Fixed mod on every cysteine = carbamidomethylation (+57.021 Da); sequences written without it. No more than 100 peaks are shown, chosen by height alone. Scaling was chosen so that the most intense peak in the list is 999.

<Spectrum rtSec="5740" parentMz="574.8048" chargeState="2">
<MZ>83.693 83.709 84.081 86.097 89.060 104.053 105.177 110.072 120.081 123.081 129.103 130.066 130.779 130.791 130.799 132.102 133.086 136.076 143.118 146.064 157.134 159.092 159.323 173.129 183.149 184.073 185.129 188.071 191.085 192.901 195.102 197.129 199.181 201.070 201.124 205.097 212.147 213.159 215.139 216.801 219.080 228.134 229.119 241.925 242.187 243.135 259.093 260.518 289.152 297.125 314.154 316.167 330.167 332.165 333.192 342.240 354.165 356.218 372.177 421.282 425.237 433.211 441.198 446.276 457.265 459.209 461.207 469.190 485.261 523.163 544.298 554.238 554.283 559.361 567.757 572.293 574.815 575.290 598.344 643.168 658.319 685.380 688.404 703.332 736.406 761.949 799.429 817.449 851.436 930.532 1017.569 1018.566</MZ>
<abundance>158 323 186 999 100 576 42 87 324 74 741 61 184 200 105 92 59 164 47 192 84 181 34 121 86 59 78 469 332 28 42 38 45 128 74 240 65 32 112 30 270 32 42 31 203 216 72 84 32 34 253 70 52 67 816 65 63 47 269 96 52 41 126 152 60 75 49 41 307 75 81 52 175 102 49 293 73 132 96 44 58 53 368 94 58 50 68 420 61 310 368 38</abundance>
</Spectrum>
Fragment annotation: 84.081 -> Imm-K-NH3, 86.097 -> Imm-L/I, 104.053 -> Imm-M, 159.092 -> Imm-W, 173.129 -> internal SL-CO, 191.085 -> a2, 201.070 -> b2-H2O, 201.124 -> internal SL, 205.097 -> y1, 215.139 -> internal LE-CO, 219.080 -> b2, 242.187 -> internal IK, 243.135 -> internal LE, 259.093 -> internal EE, 314.154 -> b3-H2O, 316.167 -> y2-NH3, 330.167 -> internal SLE, 332.165 -> b3, 333.192 -> y2, 354.165 -> internal LEE-H2O, 356.218 -> internal ELI, 372.177 -> internal LEE, 433.211 -> a4, 446.276 -> y3, 459.209 -> internal SLEE, 461.207 -> b4, 485.261 -> internal LEEL, 559.361 -> y4, 688.404 -> y5, 703.332 -> b6, 799.429 -> y6-H2O, 817.449 -> y6, 930.532 -> y7, 1017.569 -> y8, 1018.566 -> y8 iso1
Possible identities:
1. MSLEELIKW, 0.99
Chemical formula: C53H85N11O15S
Theoretical neutral mass: 1147.5947 Da
Bonds covered: 8 of 8
Source protein: Utrophin (UTRN, P46939)
Residues: 2566-2574
Precursor neutral mass: 1147.595 Da

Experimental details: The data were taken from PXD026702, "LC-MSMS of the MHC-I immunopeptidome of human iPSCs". Species sampled: Homo sapiens. The peptides went into the measurement without being digested by a protease. The spectra were recorded on Q Exactive HF.